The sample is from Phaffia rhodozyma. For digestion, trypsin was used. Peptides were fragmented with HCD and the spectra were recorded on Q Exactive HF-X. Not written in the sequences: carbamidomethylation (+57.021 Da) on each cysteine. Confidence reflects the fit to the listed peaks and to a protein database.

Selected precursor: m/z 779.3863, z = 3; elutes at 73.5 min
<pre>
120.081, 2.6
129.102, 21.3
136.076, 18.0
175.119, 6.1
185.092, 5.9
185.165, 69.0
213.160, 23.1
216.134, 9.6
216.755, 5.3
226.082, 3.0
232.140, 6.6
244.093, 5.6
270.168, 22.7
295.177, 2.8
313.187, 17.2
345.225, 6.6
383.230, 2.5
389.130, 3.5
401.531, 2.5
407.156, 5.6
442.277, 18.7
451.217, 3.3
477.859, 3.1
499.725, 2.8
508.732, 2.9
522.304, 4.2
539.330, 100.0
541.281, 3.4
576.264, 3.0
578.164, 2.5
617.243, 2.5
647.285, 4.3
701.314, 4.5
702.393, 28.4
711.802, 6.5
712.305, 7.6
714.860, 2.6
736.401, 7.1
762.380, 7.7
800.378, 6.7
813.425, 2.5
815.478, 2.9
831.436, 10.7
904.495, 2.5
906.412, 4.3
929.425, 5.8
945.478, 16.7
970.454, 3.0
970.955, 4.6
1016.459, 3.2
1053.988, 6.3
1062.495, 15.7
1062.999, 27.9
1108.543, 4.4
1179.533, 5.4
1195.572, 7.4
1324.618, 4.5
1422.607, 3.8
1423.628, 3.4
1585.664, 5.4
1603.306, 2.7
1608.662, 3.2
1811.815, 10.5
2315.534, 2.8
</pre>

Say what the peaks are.
imm Y: 136.076
y1: 175.119
int PS: 185.092
a2: 185.165
b2: 213.160
int SK: 216.134
int NE-H2O: 226.082
y2: 232.140
int NE: 244.093
y5^2: 270.168
int PSK-H2O: 295.177
int PSK: 313.187
y3: 345.225
int PMC: 389.130
int YNE: 407.156
y4: 442.277
y5-NH3: 522.304
y5: 539.330
int PSKPM: 541.281
int PMCVE: 617.243
int PSKPMC: 701.314
y6: 702.393
b7-NH3: 736.401
y7-H2O: 813.425
y7: 831.436
y15^2: 906.412
y8: 945.478
y16^2: 970.454
y16^2 13C: 970.955
y18-NH3^2: 1053.988
y18^2: 1062.495
y18^2 13C: 1062.999
y9: 1108.543
y10: 1195.572
y11: 1324.618
y15: 1811.815

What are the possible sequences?
LVPSKPMCVESYNEYPPLGR (99%)

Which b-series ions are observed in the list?
b2.

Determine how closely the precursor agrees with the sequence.
Against the calculated m/z of 779.3853, the error is +1.3 ppm.

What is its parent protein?
Translation elongation factor 1a (A0A0F7SHI4), residues 459 to 478; it is shared, with other genes numbering 2.

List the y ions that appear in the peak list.
y1, y2, y3, y4, y5, y6, y7, y8, y9, y10, y11, y15, y16 and y18.